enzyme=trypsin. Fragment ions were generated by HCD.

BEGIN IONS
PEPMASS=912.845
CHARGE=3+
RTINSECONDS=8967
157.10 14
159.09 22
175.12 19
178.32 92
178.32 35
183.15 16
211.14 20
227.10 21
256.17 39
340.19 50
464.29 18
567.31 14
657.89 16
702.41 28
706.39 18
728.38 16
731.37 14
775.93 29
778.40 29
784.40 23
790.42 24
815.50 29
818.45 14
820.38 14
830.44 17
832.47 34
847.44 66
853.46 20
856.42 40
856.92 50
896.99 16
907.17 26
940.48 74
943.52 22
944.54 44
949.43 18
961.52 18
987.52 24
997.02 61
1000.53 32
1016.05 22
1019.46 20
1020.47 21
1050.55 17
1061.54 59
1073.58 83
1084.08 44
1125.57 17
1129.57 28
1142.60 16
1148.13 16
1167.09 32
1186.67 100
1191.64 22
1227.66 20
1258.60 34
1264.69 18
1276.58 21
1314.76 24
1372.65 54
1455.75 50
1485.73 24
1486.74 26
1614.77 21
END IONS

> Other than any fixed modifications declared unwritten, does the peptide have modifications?
No reportable modification.

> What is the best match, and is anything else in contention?
IGIASKHDVETLSAKLEELTALLER
Probability: 99%
Alternatives: none in contention

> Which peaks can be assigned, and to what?
175.12 y1
702.41 y6
815.50 y7
944.54 y8
1073.58 y9
1186.67 y10
1314.76 y11
657.89 y11^2
1084.08 y19^2
1148.13 y20^2
1191.64 y21^2
818.45 y22^3
1050.55 b10
1264.69 b12
775.93 b15^2
832.47 b16^2
896.99 b17^2
961.52 b18^2
907.17 parent-NH3^3